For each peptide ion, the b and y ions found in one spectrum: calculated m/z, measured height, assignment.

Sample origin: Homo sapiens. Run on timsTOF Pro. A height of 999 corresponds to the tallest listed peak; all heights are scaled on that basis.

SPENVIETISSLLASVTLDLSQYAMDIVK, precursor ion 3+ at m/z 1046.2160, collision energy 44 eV
246.1812 885 y2+
428.1776 570 b4+
474.2922 912 y4+
527.2460 491 b5+
605.3327 894 y5+
640.3301 622 b6+
676.3698 377 y6+
769.3727 88 b7+
839.4332 832 y7+
983.5044 500 b9+
1054.5238 684 y9+
1157.5685 473 b11+
1282.6348 999 y11+
1395.7189 456 y12+

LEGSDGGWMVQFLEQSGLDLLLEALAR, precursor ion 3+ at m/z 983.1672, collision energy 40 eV
243.1339 795 b2+
359.2401 689 y3+
430.2773 666 y4+
559.3198 999 y5+
672.4039 197 y6+
699.9012 681 y13++
764.4225 651 y14++
785.4880 552 y7+
820.9645 870 y15++
1013.5990 394 y9+
1160.5040 204 b11+
1183.7045 416 y11+
1307.5725 522 b12+

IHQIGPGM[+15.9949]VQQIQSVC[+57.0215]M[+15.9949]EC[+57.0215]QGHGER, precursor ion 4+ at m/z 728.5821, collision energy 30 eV
304.1616 371 y2+
379.2088 341 b3+
422.1799 586 y7++
425.7156 724 b8++
475.2498 610 b9++
492.2929 610 b4+
539.2791 401 b10++
549.3143 467 b5+
555.2634 479 y5+
560.2189 532 y9++
603.3084 999 b11++
640.2343 557 y10++
659.8505 532 b12++
703.3886 407 b7+
733.2845 634 y12++
797.3138 455 y13++
850.4240 467 b8+
853.8558 532 y14++
917.8851 610 y15++
949.4924 508 b9+
981.9144 425 y16++
1077.5510 203 b10+
1205.6095 520 b11+
1279.4613 335 y10+

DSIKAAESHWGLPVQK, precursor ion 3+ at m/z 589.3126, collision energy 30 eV
401.7007 999 b8++
444.2453 103 b4+
471.2926 351 y4+
482.7718 319 y8++
526.2878 496 y9++
563.2698 191 b10++
590.8091 776 y10++
591.7805 443 b11++
648.3226 379 b12++
746.3832 425 b14++
782.4357 290 y14++
802.3941 78 b8+
825.9517 414 y15++
964.5363 312 y8+
1180.6110 92 y10+

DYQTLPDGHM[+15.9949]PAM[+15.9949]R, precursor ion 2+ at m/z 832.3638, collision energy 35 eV
393.1915 711 y3+
407.1561 999 b3+
490.2442 666 y4+
508.2038 492 b4+
621.2878 379 b5+
637.2796 893 y5+
774.3386 340 y6+
831.3600 371 y7+
833.3676 999 b7+
890.3890 605 b8+
1027.4480 379 b9+
1043.4397 76 y9+
1174.4834 136 b10+

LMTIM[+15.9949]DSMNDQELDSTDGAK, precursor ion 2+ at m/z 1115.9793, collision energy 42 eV
459.2636 659 b4+
491.2460 803 y5+
578.2780 721 y6+
693.3050 577 y7+
721.3259 711 b6+
935.4316 340 y9+
1053.4414 814 b9+
1292.5601 999 y12+

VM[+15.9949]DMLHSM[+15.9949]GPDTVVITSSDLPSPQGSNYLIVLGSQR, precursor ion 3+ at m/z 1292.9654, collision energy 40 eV
560.3151 378 y5+
659.3835 590 y6+
766.4150 684 y14++
1024.9523 440 b19++
1081.4944 999 b20++

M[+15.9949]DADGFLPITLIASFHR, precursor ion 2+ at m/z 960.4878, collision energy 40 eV
263.0696 963 b2+
449.1337 563 b4+
506.1552 527 b5+
546.2783 572 y4+
617.3154 654 y5+
653.2236 999 b6+
730.3995 327 y6+
766.3076 409 b7+
843.4835 608 y7+
944.5312 536 y8+
1154.6681 554 y10+

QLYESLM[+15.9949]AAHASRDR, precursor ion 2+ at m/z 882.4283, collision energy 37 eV
405.2133 661 b3+
741.3751 771 y6+
812.4122 543 y7+
881.4073 485 b7+
883.4493 999 y8+
952.4445 676 b8+
1023.4816 433 b9+